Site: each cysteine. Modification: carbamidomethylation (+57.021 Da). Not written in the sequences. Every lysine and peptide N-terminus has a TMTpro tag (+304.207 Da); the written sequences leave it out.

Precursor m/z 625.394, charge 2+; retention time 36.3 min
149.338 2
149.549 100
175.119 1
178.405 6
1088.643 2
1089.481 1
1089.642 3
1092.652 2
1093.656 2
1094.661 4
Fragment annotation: 175.119 [y1 +R]
Ranked matches:
  GLLSVTVTR 0.60

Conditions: The sample originates from Homo sapiens. Proteins were digested with trypsin. Instrument: Orbitrap Fusion Lumos (fragmentation by HCD).